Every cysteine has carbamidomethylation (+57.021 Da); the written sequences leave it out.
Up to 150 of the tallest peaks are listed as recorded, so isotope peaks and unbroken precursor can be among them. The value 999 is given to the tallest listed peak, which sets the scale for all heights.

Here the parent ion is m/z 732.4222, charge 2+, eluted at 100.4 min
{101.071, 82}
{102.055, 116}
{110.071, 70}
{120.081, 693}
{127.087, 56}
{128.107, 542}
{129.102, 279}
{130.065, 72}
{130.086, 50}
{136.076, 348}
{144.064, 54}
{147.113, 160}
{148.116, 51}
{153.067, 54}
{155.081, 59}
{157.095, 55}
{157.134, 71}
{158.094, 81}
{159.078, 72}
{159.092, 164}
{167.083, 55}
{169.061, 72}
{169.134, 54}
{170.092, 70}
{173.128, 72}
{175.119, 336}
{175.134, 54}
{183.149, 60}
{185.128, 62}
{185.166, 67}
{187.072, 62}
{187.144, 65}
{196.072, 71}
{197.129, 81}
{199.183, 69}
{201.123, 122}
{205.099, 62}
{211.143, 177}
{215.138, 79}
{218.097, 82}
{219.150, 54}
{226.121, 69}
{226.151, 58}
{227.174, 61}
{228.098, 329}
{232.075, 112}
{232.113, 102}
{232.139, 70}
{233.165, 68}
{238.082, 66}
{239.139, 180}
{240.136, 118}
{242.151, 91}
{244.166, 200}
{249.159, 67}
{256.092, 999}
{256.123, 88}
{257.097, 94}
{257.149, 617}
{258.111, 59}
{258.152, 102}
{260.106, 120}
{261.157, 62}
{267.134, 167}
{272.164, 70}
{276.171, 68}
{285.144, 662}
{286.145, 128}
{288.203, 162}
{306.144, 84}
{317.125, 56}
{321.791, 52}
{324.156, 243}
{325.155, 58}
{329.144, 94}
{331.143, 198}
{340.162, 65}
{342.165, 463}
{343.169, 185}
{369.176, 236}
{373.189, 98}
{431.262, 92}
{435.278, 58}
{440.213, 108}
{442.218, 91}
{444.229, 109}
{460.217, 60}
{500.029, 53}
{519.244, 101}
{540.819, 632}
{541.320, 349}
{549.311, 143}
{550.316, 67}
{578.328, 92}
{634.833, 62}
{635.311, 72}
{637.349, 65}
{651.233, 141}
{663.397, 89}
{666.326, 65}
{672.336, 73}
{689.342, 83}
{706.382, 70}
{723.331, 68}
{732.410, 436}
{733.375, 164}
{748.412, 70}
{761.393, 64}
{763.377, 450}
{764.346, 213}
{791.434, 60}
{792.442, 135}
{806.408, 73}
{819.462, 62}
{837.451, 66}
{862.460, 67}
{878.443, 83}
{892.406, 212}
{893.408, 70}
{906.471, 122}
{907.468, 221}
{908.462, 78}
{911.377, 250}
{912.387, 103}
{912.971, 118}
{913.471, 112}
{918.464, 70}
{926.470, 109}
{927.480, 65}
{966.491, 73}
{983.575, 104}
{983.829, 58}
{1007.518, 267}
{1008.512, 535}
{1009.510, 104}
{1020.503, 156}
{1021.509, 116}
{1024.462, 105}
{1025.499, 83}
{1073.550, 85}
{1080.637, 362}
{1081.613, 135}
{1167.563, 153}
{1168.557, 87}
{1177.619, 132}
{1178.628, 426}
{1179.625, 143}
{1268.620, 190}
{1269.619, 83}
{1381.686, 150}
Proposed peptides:
  (ac)-ELVPPDTLLSLPK (0.70)
Observed mass: 1462.830 Da
What each peak is: 102.06 immonium E | 129.10 y1-H2O | 130.09 y1-NH3 | 144.06 a1 | 147.11 y1 | 244.17 y2 | 257.15 a2 | 258.15 a2 iso1 | 267.13 b2-H2O | 285.14 b2 | 286.15 b2 iso1 | 540.82 y10++ | 541.32 y10++ iso1 | 907.47 b8 | 983.58 y9 | 1080.64 y10

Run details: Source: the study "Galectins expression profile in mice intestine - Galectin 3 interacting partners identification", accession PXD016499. The sample was sourced from Mus musculus. Experimental condition: strain: C57BL/6; material: jejunum enterocytes. Protease: trypsin. Fragmentation mode: HCD.